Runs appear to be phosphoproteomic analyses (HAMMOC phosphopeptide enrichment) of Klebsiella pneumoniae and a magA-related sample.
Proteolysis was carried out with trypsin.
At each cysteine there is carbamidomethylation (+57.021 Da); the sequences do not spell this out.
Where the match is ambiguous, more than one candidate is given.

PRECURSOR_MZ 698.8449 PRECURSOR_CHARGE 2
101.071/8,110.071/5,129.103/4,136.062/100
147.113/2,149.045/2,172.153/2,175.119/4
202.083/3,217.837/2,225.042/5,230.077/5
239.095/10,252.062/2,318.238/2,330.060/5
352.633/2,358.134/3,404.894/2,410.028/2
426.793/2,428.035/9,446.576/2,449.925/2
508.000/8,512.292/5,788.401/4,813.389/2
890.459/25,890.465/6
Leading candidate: DNQLIDADHISR (0.90)
Formula: C57H93N19O22
Mass error: +0.7 ppm
Explained intensity: 15%
Backbone bonds with an ion: 5 of 11
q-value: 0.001
Neutral mass: 1395.675 Da
Annotated peaks: 101.071 immonium Q, 110.071 immonium H, 175.119 y1, 202.083 a2, 230.077 b2, 358.134 b3, 512.292 y4, 813.389 y7